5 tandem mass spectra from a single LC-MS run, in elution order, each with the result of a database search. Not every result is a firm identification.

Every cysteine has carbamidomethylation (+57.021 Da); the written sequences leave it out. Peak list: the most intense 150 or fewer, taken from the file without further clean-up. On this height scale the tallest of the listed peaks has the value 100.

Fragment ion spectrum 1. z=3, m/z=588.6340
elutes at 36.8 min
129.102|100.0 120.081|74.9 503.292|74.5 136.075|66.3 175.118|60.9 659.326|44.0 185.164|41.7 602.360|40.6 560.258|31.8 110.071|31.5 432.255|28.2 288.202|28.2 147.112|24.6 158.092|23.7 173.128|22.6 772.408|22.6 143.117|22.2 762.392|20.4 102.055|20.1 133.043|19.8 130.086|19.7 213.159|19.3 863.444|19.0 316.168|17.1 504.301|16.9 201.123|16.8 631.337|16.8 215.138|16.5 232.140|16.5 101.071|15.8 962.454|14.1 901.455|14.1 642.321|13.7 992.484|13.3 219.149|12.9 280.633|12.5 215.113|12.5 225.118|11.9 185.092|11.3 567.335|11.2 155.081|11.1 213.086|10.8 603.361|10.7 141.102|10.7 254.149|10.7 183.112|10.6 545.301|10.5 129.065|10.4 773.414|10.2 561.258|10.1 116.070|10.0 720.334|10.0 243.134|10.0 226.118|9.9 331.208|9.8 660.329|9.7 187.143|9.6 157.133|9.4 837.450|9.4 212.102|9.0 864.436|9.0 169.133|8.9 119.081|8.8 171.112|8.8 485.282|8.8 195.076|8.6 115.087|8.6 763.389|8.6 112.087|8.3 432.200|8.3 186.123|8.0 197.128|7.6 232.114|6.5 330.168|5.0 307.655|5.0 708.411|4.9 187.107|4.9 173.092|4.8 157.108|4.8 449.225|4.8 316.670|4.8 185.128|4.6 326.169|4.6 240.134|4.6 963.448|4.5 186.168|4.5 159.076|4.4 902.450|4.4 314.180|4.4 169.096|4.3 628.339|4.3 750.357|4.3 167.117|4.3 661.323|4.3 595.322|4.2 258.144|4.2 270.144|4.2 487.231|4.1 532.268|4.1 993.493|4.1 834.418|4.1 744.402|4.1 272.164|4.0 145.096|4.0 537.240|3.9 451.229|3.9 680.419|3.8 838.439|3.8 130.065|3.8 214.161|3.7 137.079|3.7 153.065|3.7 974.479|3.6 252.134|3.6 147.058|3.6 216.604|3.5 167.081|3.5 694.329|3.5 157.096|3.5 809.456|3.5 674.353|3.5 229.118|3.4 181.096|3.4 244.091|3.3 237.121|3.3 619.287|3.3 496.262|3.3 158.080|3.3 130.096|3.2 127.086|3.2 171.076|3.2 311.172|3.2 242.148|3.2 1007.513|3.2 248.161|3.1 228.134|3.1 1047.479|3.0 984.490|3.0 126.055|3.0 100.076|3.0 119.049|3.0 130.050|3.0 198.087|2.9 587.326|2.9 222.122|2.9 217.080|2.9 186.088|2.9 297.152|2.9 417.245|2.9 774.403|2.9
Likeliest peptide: RQM[Oxidation]QVLETCVATVGR
Assignment confidence: very strong, 99%
Runners-up: -
Peak annotations:
m/z 101.071: immonium Q
m/z 102.055: immonium E
m/z 112.087: immonium R-NH3
m/z 133.043: immonium C(cam)
m/z 157.108: y(1)-H2O
m/z 158.092: y(1)-NH3
m/z 175.118: y(1)
m/z 215.113: y(2)-NH3
m/z 216.604: b(3)++
m/z 232.140: y(2)
m/z 240.134: internal-TVG-H2O
m/z 258.144: internal-TVG
m/z 280.633: b(4)++
m/z 314.180: y(3)-NH3
m/z 330.168: b(5)++
m/z 331.208: y(3)
m/z 432.200: b(3)
m/z 432.255: y(4)
m/z 451.229: b(7)++
m/z 485.282: y(5)-H2O
m/z 496.262: b(4)-CH4SO
m/z 503.292: y(5)
m/z 532.268: a(4)
m/z 560.258: b(4)
m/z 561.258: b(4) 13C
m/z 602.360: y(6)
m/z 603.361: y(6) 13C
m/z 631.337: a(5)
m/z 659.326: b(5)
m/z 660.329: b(5) 13C
m/z 708.411: b(6)-CH4SO
m/z 762.392: y(7)
m/z 763.389: y(7) 13C
m/z 772.408: b(6)
m/z 773.414: b(6) 13C
m/z 837.450: b(7)-CH4SO
m/z 863.444: y(8)
m/z 901.455: b(7)
m/z 984.490: b(8)-H2O
m/z 992.484: y(9)
m/z 993.493: y(9) 13C

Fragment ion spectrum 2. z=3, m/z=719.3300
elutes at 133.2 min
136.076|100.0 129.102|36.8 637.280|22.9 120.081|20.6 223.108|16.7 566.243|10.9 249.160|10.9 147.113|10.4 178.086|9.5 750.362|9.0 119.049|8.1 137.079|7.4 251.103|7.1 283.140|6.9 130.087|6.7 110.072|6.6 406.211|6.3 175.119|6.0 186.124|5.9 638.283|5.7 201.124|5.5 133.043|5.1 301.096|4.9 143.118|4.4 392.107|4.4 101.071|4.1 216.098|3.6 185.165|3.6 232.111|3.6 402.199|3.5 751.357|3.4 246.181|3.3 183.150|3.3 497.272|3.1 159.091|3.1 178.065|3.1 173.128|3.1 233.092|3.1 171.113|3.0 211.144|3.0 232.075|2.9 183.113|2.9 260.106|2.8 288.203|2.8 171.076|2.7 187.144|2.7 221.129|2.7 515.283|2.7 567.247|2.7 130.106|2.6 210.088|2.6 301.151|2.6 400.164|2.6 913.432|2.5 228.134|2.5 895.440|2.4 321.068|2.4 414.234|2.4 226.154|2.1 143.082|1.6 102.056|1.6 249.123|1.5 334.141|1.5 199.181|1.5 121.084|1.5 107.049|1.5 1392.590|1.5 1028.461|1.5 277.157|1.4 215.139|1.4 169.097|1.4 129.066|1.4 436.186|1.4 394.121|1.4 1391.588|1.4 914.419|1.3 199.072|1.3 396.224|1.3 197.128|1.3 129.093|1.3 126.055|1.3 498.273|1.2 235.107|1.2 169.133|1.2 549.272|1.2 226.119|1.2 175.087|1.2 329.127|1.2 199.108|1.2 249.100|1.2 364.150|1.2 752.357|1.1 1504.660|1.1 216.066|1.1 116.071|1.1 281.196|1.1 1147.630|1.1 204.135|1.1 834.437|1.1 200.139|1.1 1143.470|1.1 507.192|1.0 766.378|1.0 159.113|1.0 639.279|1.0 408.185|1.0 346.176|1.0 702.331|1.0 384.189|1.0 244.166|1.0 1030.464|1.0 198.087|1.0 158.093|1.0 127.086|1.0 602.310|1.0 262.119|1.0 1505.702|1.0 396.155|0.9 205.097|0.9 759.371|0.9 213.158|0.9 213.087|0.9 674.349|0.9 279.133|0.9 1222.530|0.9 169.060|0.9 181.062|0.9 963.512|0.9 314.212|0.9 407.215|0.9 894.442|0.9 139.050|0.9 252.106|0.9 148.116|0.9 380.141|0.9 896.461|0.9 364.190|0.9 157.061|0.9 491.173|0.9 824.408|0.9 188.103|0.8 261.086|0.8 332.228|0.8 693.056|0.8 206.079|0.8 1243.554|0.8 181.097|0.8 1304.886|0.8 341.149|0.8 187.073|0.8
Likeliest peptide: YSTN[Deamidated]GKITFDDYIACCVK
Assignment confidence: strong, 90%
Runners-up: YSTNGKITFDDYIACCVK selected as M+1 [very weak, 5%]
Either deamidation, or the instrument picked a heavier isotope.
Peak annotations for the leading candidate:
m/z 120.081: immonium F
m/z 121.084: immonium F 13C
m/z 129.102: y(1)-H2O
m/z 130.087: y(1)-NH3
m/z 130.106: y(1)-H2O 13C
m/z 133.043: immonium C(cam)
m/z 136.076: immonium Y
m/z 137.079: immonium Y 13C
m/z 147.113: y(1)
m/z 148.116: y(1) 13C
m/z 186.124: internal-GK
m/z 187.144: internal-IT-CO
m/z 197.128: internal-IT-H2O
m/z 215.139: internal-IT
m/z 221.129: internal-TF-CO
m/z 223.108: a(2)
m/z 232.075: internal-AC
m/z 232.111: internal-CV-CO
m/z 233.092: b(2)-H2O
m/z 246.181: y(2)
m/z 249.123: internal-TF
m/z 251.103: b(2)
m/z 252.106: b(2) 13C
m/z 260.106: internal-CV
m/z 301.151: internal-N[Deamidated]GK
m/z 321.068: internal-CC
m/z 334.141: b(3)-H2O
m/z 364.150: internal-TFD
m/z 392.107: internal-ACC
m/z 402.199: internal-TN[Deamidated]GK
m/z 406.211: y(3)
m/z 407.215: y(3) 13C
m/z 414.234: internal-N[Deamidated]GKI
m/z 491.173: internal-ACCV
m/z 566.243: y(4)
m/z 567.247: y(4) 13C
m/z 637.280: y(5)
m/z 638.283: y(5) 13C
m/z 750.362: y(6)
m/z 751.357: b(13)-H2O++
m/z 913.432: y(7)
m/z 1028.461: y(8)
m/z 1143.470: y(9)
m/z 1243.554: b(11)
m/z 1391.588: y(11)
m/z 1392.590: y(11) 13C
m/z 1504.660: y(12)

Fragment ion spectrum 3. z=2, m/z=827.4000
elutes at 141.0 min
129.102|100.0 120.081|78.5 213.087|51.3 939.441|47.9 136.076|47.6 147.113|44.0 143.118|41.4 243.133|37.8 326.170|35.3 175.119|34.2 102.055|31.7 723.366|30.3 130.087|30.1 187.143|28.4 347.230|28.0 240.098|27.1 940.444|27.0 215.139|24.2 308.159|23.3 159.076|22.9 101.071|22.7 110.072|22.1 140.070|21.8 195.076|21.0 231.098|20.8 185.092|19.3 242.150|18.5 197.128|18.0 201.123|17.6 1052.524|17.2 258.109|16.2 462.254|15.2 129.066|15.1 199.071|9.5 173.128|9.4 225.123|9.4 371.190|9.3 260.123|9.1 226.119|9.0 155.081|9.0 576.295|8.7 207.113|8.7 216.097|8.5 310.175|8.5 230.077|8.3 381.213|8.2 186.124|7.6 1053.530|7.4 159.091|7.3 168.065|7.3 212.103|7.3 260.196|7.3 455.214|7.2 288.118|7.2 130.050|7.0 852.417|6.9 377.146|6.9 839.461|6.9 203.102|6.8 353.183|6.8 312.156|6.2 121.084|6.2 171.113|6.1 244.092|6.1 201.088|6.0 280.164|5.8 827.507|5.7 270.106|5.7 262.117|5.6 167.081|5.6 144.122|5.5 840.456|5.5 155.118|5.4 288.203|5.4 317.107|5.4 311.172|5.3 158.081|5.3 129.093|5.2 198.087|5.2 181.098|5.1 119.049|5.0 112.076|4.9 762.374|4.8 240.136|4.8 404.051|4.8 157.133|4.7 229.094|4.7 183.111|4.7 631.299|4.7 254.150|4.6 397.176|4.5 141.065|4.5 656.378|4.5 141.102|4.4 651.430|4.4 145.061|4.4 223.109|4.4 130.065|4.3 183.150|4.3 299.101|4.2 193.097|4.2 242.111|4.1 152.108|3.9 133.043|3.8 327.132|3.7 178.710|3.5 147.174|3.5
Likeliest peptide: ETLEQLSEFNDSLK selected as M+1
Assignment confidence: weak, 45%
Runners-up: ETLEQ[Deamidated]LSEFNDSLK [weak, 45%]
Either deamidation, or the instrument picked a heavier isotope.
Peak annotations for the leading candidate:
m/z 101.071: immonium Q
m/z 102.055: a(1)
m/z 120.081: immonium F
m/z 121.084: immonium F 13C
m/z 129.102: y(1)-H2O
m/z 130.087: y(1)-NH3
m/z 147.113: y(1)
m/z 203.102: a(2)
m/z 213.087: b(2)-H2O
m/z 231.098: b(2)
m/z 260.196: y(2)
m/z 317.107: internal-NDS
m/z 326.170: b(3)-H2O
m/z 347.230: y(3)
m/z 353.183: internal-LEQ-H2O
m/z 371.190: internal-LEQ
m/z 377.146: internal-FND
m/z 455.214: b(4)-H2O
m/z 462.254: y(4)
m/z 576.295: y(5)
m/z 723.366: y(6)
m/z 762.374: y(13)++
m/z 939.441: y(8)
m/z 940.444: y(8) 13C
m/z 1052.524: y(9)
m/z 1053.530: y(9) 13C

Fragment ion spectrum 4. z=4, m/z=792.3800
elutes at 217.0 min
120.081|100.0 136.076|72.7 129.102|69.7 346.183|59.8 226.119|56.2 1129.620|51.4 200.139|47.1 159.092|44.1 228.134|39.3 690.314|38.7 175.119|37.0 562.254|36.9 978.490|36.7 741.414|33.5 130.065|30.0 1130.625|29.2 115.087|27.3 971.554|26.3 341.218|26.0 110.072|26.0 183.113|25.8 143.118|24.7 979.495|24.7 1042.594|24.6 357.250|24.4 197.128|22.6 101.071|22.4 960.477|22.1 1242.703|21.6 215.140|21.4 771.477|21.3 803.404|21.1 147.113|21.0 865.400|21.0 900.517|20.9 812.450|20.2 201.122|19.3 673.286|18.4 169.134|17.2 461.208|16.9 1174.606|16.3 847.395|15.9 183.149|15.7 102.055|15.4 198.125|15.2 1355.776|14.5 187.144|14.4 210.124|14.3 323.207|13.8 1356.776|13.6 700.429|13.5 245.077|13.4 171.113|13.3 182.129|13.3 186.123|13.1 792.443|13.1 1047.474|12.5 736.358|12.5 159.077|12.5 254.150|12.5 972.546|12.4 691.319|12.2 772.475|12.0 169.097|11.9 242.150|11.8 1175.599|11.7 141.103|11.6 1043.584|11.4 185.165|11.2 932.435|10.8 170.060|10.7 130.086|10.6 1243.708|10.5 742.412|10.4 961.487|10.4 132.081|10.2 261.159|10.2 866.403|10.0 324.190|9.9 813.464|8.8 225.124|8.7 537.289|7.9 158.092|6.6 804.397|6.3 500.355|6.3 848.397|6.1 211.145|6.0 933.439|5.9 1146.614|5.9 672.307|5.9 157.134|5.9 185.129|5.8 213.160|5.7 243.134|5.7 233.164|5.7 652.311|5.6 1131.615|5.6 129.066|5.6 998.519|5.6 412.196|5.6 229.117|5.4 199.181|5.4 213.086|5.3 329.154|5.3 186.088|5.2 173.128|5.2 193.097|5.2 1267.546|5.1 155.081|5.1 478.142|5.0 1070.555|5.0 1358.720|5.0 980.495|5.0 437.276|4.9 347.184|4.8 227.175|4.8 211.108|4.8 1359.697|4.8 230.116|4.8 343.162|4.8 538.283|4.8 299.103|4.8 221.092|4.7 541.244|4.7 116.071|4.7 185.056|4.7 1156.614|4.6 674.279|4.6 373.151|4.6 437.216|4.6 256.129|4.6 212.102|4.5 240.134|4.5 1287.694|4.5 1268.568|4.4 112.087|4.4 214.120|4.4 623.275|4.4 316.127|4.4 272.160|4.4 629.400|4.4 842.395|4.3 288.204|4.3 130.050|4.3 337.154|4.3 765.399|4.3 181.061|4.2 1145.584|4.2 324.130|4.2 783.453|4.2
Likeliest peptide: ELDALGHELPVLAPQ[Deamidated]WEGYDELQTDGNR
Assignment confidence: moderate, 80%
Runners-up: ELDALGHELPVLAPQWEGYDELQTDGNR selected as M+1 [very weak, 15%]
Either deamidation, or the instrument picked a heavier isotope.
Peak annotations for the leading candidate:
m/z 101.071: immonium Q
m/z 102.055: a(1)
m/z 110.072: immonium H
m/z 112.087: immonium R-NH3
m/z 136.076: immonium Y
m/z 158.092: y(1)-NH3
m/z 159.092: immonium W
m/z 175.119: y(1)
m/z 215.140: a(2)
m/z 225.124: b(2)-H2O
m/z 242.150: internal-ALG
m/z 243.134: b(2)
m/z 324.130: internal-GHE
m/z 329.154: y(3)-NH3
m/z 337.154: y(6)-NH3++
m/z 346.183: y(3)
m/z 347.184: y(3) 13C
m/z 373.151: internal-WEG
m/z 437.216: internal-LGHE
m/z 461.208: y(4)
m/z 538.283: b(10)++
m/z 562.254: y(5)
m/z 672.307: y(6)-H2O
m/z 673.286: y(6)-NH3
m/z 690.314: y(6)
m/z 691.319: y(6) 13C
m/z 736.358: b(7)
m/z 803.404: y(7)
m/z 847.395: b(8)-H2O
m/z 848.397: b(8)-H2O 13C
m/z 865.400: b(8)
m/z 866.403: b(8) 13C
m/z 932.435: y(8)
m/z 933.439: y(8) 13C
m/z 960.477: b(9)-H2O
m/z 961.487: b(9)-H2O 13C
m/z 978.490: b(9)
m/z 979.495: b(9) 13C
m/z 980.495: b(9) 13C2
m/z 1047.474: y(9)
m/z 1146.614: a(11)
m/z 1156.614: b(11)-H2O
m/z 1174.606: b(11)
m/z 1267.546: y(11)
m/z 1287.694: b(12)
m/z 1358.720: b(13)

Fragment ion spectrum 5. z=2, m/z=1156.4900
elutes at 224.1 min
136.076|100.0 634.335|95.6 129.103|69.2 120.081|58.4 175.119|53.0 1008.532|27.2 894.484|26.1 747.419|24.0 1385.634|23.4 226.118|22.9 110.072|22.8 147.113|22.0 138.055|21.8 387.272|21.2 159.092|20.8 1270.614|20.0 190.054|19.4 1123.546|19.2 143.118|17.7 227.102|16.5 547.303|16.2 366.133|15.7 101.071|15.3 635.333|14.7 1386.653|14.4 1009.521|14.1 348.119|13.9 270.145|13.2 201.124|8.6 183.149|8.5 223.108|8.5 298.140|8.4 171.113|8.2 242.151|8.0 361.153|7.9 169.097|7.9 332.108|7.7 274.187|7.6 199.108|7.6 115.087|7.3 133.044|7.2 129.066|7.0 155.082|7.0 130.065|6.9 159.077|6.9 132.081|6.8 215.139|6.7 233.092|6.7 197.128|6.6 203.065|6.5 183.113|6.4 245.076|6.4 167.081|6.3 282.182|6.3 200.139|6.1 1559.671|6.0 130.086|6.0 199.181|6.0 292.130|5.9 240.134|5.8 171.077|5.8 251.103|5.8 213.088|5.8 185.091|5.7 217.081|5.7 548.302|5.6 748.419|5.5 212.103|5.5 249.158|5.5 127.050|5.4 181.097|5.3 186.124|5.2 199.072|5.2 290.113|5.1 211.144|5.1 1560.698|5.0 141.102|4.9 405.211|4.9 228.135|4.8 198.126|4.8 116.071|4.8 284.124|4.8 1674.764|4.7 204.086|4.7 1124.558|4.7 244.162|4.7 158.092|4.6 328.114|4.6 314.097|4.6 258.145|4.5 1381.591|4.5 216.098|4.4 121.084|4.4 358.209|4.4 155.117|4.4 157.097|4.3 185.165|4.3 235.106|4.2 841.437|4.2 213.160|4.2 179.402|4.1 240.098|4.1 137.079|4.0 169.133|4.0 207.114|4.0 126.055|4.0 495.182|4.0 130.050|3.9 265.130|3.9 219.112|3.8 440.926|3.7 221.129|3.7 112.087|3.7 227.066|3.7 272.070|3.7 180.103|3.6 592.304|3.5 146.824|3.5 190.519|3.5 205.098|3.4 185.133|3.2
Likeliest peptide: [Carbamyl]-YSDESGNMDFDNFISCLVR
Assignment confidence: strong, 90%
Runners-up: -
Peak annotations:
m/z 112.087: immonium R-NH3
m/z 120.081: immonium F
m/z 121.084: immonium F 13C
m/z 133.044: immonium C(cam)
m/z 136.076: immonium Y
m/z 137.079: immonium Y 13C
m/z 158.092: y(1)-NH3
m/z 175.119: y(1)
m/z 183.113: internal-IS-H2O
m/z 185.165: internal-LV-CO
m/z 199.072: internal-ES-H2O
m/z 201.124: internal-IS
m/z 203.065: internal-SD
m/z 213.160: internal-LV
m/z 217.081: internal-ES
m/z 227.066: internal-DE-H2O
m/z 245.076: internal-DE
m/z 274.187: y(2)
m/z 314.097: internal-SDE-H2O
m/z 332.108: internal-SDE
m/z 361.153: internal-ISC
m/z 387.272: y(3)
m/z 547.303: y(4)
m/z 548.302: y(4) 13C
m/z 634.335: y(5)
m/z 635.333: y(5) 13C
m/z 747.419: y(6)
m/z 748.419: y(6) 13C
m/z 894.484: y(7)
m/z 1008.532: y(8)
m/z 1123.546: y(9)
m/z 1124.558: y(9) 13C
m/z 1270.614: y(10)

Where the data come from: Species: Homo sapiens. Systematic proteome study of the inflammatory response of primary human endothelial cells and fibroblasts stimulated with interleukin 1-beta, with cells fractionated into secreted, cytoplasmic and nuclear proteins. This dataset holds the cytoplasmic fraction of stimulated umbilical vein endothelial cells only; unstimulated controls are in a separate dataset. Sample conditions: strain: HUVEC (primary human umbilical vein endothelial cells); material: endothelial cells; treatment: interleukin 1-beta; extract: cytoplasmic fraction; method: Q Exactive, data-dependent acquisition, label-free. Digestion: trypsin. The fragments were produced by HCD.